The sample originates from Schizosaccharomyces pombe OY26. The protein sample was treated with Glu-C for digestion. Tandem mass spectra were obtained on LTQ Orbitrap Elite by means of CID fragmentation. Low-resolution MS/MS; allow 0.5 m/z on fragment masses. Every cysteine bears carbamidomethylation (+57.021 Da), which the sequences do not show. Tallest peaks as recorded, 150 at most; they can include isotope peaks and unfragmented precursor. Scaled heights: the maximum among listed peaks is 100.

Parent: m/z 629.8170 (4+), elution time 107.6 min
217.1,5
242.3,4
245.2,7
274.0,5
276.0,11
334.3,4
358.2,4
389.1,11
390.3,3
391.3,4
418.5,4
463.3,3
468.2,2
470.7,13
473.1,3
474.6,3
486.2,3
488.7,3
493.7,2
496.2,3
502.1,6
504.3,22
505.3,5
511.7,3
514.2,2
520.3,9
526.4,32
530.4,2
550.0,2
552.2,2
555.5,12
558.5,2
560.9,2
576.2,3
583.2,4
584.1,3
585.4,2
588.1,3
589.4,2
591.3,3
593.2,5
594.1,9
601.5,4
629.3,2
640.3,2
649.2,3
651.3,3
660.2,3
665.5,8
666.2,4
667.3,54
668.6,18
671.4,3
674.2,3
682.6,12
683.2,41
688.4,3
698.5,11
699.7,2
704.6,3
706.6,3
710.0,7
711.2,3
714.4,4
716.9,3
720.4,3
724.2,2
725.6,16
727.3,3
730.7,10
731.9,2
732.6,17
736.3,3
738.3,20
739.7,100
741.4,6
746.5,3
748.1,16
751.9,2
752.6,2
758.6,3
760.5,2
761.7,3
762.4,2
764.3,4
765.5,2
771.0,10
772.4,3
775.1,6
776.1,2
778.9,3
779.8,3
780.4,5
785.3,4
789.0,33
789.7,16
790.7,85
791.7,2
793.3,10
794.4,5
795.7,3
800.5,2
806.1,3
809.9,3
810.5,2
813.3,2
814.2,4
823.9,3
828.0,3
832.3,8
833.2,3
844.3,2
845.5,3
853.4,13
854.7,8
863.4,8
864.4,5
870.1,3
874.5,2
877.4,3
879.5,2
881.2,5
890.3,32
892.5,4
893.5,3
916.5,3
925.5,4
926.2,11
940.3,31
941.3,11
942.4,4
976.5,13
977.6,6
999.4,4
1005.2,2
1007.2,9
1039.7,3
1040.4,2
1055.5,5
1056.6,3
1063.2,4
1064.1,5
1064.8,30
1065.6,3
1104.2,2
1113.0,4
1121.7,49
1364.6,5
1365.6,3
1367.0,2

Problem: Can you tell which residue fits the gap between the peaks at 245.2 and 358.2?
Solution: Gap: 113.0 | Match: leucine or isoleucine (L/I) | Residue mass: 113.1

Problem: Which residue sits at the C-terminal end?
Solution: Glutamate [E].

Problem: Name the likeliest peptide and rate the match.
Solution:
  MLLYKDVISGDELVSDAYDLKE	99%

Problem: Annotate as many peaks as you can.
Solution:
b13 2+ 739.7
b21 3+ 790.7
y5 667.3
b12 2+ 683.2
b14 2+ 789.0
b16 2+ 890.3
y8 940.3
b19 2+ 1064.8
y4 504.3
y6 738.3
y7 853.4
y8 2+ 470.7
b8 976.5
y8 13C 941.3
y2 276.0
y3 389.1
y14 2+ 771.0
y9 2+ 520.3
b18 2+ 1007.2
b15 2+ 832.3
b7 863.4
b2 245.2
b8 13C 977.6
b7 13C 864.4
a2 217.1
y4 13C 505.3
b12 1364.6
b6 764.3
b3 358.2
b12 13C 1365.6
y4-H2O 486.2
b6 13C 765.5

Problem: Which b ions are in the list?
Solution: b2, b3, b6, b7, b8, b12, b13, b14, b15, b16, b18, b19 and b21.

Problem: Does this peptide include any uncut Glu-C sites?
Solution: Cleavage did not occur after E12; the total is 1.

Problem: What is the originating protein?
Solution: Translationally-controlled tumor protein homolog (p23fy, Q10344), residues 1 to 22.

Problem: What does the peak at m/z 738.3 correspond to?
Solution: The signal at m/z 738.3 corresponds to y6, namely the last 6 residues (AYDLKE), charge 1+.